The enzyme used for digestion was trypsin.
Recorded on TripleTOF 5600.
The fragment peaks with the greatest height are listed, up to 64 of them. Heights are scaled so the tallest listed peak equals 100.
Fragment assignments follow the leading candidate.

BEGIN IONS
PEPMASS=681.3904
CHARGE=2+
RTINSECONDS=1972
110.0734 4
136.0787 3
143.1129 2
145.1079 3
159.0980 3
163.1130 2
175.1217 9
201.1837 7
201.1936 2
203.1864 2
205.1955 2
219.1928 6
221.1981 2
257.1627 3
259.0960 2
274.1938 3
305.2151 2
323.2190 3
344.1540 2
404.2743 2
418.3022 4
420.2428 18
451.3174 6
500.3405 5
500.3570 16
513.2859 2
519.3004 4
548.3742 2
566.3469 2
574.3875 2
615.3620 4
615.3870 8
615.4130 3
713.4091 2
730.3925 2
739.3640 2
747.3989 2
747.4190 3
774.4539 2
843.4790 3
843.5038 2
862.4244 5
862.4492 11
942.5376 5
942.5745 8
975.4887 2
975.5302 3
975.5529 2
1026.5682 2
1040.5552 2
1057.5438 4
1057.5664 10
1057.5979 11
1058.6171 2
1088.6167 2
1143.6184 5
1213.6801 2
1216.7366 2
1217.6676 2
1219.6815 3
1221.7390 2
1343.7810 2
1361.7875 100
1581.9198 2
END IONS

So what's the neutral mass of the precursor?
1360.766 Da, where the mass equals 2 times (m/z − 1.00728).

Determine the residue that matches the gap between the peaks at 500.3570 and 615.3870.
Taking the difference yields 115.0300, in agreement with aspartate (D), residue mass 115.0269.

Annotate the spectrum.
420.2428 is b1 | 500.3570 is y4 | 862.4492 is b5 | 175.1217 is y1 | 942.5745 is y8 | 615.3870 is y5 | 519.3004 is b2 | 257.1627 is y2-NH3 | 747.4190 is b4 | 975.5302 is b6 | 843.5038 is y7 | 305.2151 is whole tag | 1088.6167 is b7

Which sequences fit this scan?
[iTRAQ8plex]-DVLDDIIVR (very strong, 99%)

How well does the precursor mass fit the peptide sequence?
theoretical_mz=681.4007; error=-15.1 ppm.

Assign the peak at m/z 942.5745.
You are looking at y8 at m/z 942.5745, which corresponds to the last 8 residues (VLDDIIVR), charge 1+.